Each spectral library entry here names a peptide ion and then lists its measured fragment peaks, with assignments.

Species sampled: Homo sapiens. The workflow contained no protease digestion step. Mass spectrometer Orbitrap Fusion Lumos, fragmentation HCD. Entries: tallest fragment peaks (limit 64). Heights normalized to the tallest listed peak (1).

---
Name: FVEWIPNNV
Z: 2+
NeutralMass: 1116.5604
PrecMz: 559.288
mz_array: [118.09,120.08,123.12,132.10,136.08,159.07,159.09,165.10,178.21,184.11,186.12,193.10,201.12,212.10,215.10,219.15,229.09,229.12,232.13,247.14,261.16,272.18,288.13,298.12,298.15,300.17,309.12,310.10,316.13,326.15,327.13,329.15,344.16,346.17,363.17,376.19,380.19,381.18,398.20,408.19,409.17,411.20,415.20,425.21,426.20,429.21,443.22,457.24,487.23,489.27,517.24,528.28,534.27,548.29,549.83,556.31,562.27,576.28,630.33,647.36,675.35,713.34,862.41,925.42]
intensity_array: [0.079,0.437,0.052,0.051,0.114,0.064,0.107,0.060,0.059,0.047,0.047,0.071,0.074,0.408,0.115,0.758,0.082,0.094,0.183,0.520,0.057,0.090,0.072,0.087,0.054,0.042,0.092,0.056,0.234,0.386,0.355,0.057,0.042,0.091,0.130,0.681,0.043,0.361,0.101,0.063,0.219,0.093,0.169,0.073,0.329,0.148,1.000,0.046,0.073,0.064,0.127,0.080,0.270,0.046,0.044,0.089,0.573,0.103,0.083,0.160,0.375,0.060,0.049,0.061]
assignment: ["y1","immonium F",null,null,null,null,"immonium W",null,null,"internal-PN-CO",null,null,"internal-VE-CO","internal-PN","y2-NH3","a2","internal-NN","internal-VE","y2","b2",null,"internal-WI-CO","internal-EW-CO","internal-EW-H2O",null,"internal-WI",null,null,"internal-EW","internal-PNN",null,"y3-NH3",null,"y3",null,"b3",null,null,null,null,null,"internal-EWI-H2O","internal-VEW","y4-H2O","y4-NH3","internal-EWI","y4",null,null,null,null,"internal-VEWI","a4",null,null,"y5","b4",null,null,"a5","b5",null,null,null]
Confidence: high

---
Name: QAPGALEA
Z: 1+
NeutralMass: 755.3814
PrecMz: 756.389
mz_array: [110.07,120.08,126.05,127.09,129.10,132.07,138.05,141.10,143.08,144.07,145.10,154.10,155.08,157.13,159.08,171.08,172.11,182.09,185.13,198.12,200.10,201.09,219.10,226.12,242.11,242.15,243.13,268.17,280.13,297.16,309.16,311.21,314.17,332.18,336.17,336.26,337.15,339.20,354.18,355.16,371.19,380.19,382.24,407.20,408.19,410.24,422.24,425.21,440.25,450.23,467.26,468.25,486.26,493.28,510.31,520.29,521.27,538.30,539.28,557.29,628.33,649.33,667.34,738.38]
intensity_array: [0.017,0.035,0.018,0.073,0.080,0.023,0.019,0.017,0.021,0.017,0.015,0.024,0.146,0.017,0.015,0.067,0.064,0.043,0.018,0.034,0.032,0.043,0.019,0.424,0.026,0.028,0.080,0.015,0.021,0.049,0.043,0.263,0.030,0.037,0.025,0.015,0.280,0.341,0.020,0.020,0.034,0.091,0.019,0.067,0.241,0.023,0.043,0.044,0.084,0.029,0.017,0.393,0.026,0.016,0.019,0.025,0.034,0.039,0.056,1.000,0.030,0.041,0.037,0.226]
assignment: [null,null,null,"internal-PG-CO",null,null,null,null,null,null,null,null,"internal-PG","internal-AL-CO",null,null,"a2",null,"internal-AL",null,"b2","y2-H2O","y2","internal-APG",null,"internal-GAL","internal-LE",null,null,"b3",null,null,"y3-H2O","y3","b4-H2O",null,"b4-NH3","internal-PGAL","b4",null,"internal-GALE",null,null,"b5-H2O","b5-NH3",null,null,"b5",null,null,null,"internal-PGALE",null,null,"a6","b6-H2O","b6-NH3","b6","y6-H2O","y6","y7","b7-H2O","b7","precursor-H2O"]
Confidence: high

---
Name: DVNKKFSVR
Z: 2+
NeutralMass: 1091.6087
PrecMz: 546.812
mz_array: [110.07,127.09,129.10,136.08,169.10,175.12,187.11,198.12,209.09,214.12,215.10,225.13,226.12,229.12,242.11,243.15,257.20,274.19,325.19,329.15,335.17,352.20,353.18,361.22,371.24,379.17,382.74,387.74,388.18,413.73,414.69,422.25,422.74,423.70,431.25,439.23,439.76,440.21,457.24,479.21,480.78,488.22,489.30,494.29,494.79,508.29,529.29,529.79,537.81,538.30,568.31,585.34,615.32,619.36,636.38,700.36,702.36,704.41,732.40,764.48,861.49,865.42,878.52,918.50]
intensity_array: [0.030,0.019,0.210,0.019,0.020,0.166,0.492,0.020,0.049,0.018,0.209,0.028,0.228,0.021,0.019,0.207,0.028,0.031,0.018,0.091,0.019,0.018,0.030,0.160,0.019,0.021,0.126,0.019,0.029,0.023,0.021,0.021,0.022,0.018,0.153,0.022,0.646,0.025,0.026,0.021,0.067,0.036,0.420,0.066,0.096,0.665,0.061,0.058,0.132,0.660,0.040,0.066,0.055,0.027,1.000,0.020,0.036,0.018,0.050,0.353,0.086,0.038,0.459,0.055]
assignment: [null,null,null,null,null,"y1","a2",null,null,"internal-VN","b2",null,null,null,null,"internal-NK","internal-KK","y2",null,"b3",null,null,null,"y3","internal-NKK",null,"y6(2+)",null,null,null,null,null,null,null,"y7-NH3(2+)","b4-H2O","y7(2+)","b4-NH3","b4",null,"y8-NH3(2+)",null,"y8(2+)",null,null,"y4",null,null,"precursor-H2O(2+)","precursor-NH3(2+)","b5-NH3","b5",null,"y5-NH3","y5",null,null,"a6","b6","y6","y7-NH3",null,"y7","b8"]
Confidence: high

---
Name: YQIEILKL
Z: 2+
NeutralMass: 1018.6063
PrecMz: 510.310
mz_array: [120.08,129.10,132.10,133.09,136.08,147.04,177.11,181.06,181.10,184.07,197.13,197.16,215.14,225.12,231.17,239.15,242.15,242.19,243.13,243.17,258.08,260.20,264.13,275.10,292.13,315.11,354.17,355.27,356.22,360.19,371.19,373.28,405.21,419.77,439.25,441.31,467.25,469.30,484.28,486.37,493.29,501.80,534.26,538.18,580.34,597.40,602.32,613.29,615.41,619.34,627.32,630.31,647.34,675.36,710.48,728.49,740.41,760.45,787.45,788.45,838.54,839.53,856.55,887.52]
intensity_array: [0.048,0.463,0.067,0.064,1.000,0.070,0.019,0.038,0.456,0.030,0.038,0.018,0.059,0.021,0.018,0.021,0.019,0.203,0.198,0.034,0.045,0.397,0.045,0.194,0.684,0.023,0.044,0.041,0.341,0.018,0.035,0.162,0.067,0.092,0.035,0.045,0.097,0.101,0.033,0.096,0.037,0.034,0.090,0.022,0.020,0.078,0.026,0.019,0.226,0.026,0.033,0.025,0.082,0.037,0.023,0.593,0.032,0.025,0.031,0.107,0.025,0.184,0.123,0.024]
assignment: [null,null,"y1",null,"immonium Y",null,null,null,null,null,null,null,"internal-IE-CO","internal-IE-H2O",null,null,"internal-QI","y2-H2O","internal-IE","y2-NH3",null,"y2","a2","b2-NH3","b2",null,null,"y3-H2O","internal-IEI",null,"internal-QIE","y3","b3","y7-H2O(2+)",null,null,null,"internal-IEIL","internal-QIEI","y4",null,"precursor-NH3(2+)","b4",null,null,"y5-H2O",null,null,"y5","a5",null,"b5-NH3","b5",null,"y6-H2O","y6",null,null,null,null,"y7-H2O","y7-NH3","y7",null]
Confidence: high